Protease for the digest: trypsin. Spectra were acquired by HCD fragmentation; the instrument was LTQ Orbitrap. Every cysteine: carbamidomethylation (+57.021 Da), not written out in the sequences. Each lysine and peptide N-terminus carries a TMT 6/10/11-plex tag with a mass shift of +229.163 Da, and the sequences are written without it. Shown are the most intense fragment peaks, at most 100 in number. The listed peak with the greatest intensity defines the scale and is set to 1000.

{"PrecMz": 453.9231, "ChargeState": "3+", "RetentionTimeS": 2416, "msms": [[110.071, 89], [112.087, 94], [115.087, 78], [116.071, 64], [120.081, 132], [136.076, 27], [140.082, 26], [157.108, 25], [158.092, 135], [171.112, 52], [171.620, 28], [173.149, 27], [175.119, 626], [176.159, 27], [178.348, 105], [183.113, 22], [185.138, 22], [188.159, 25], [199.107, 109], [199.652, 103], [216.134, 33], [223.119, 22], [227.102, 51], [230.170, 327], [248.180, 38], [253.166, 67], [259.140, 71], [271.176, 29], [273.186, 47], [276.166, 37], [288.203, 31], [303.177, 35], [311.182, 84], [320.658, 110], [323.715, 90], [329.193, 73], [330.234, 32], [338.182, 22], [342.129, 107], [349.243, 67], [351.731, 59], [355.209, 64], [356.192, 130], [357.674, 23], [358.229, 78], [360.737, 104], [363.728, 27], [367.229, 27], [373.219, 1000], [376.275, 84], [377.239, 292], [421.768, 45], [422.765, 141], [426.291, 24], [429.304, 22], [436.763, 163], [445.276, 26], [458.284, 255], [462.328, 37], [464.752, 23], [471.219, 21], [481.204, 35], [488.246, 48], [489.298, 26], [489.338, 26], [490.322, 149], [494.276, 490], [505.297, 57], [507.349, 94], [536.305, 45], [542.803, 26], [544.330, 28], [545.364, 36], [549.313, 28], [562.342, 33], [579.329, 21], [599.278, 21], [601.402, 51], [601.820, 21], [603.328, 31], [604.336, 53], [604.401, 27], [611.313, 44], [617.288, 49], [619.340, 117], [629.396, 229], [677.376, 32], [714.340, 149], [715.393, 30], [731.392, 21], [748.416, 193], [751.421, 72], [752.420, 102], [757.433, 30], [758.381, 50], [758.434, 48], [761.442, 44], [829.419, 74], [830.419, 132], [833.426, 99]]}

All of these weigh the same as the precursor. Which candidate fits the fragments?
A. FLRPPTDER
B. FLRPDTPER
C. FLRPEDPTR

Answer: C
Matched ions (b and y): 7 for A, 7 for B and 13 for C.

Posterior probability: 99%
Ion assignments: 112.09 [Imm-R-NH3], 120.08 [Imm-F], 157.11 [y1-H2O], 158.09 [y1-NH3], 171.11 [internal PT-CO], 175.12 [y1], 199.11 [internal PT], 227.10 [internal PE], 230.17 [cleaved tag], 259.14 [y2-NH3], 276.17 [y2], 323.72 [b3^2], 342.13 [internal PED], 349.24 [a1], 355.21 [y3-H2O], 356.19 [y3-NH3], 357.67 [y6^2], 363.73 [b4-NH3^2], 373.22 [y3], 377.24 [b1], 436.76 [b5^2], 462.33 [a2], 471.22 [y4-NH3], 488.25 [y4], 490.32 [b2], 494.28 [b6^2], 542.80 [b7^2], 599.28 [y5-H2O], 617.29 [y5], 629.40 [b3-NH3], 714.34 [y6]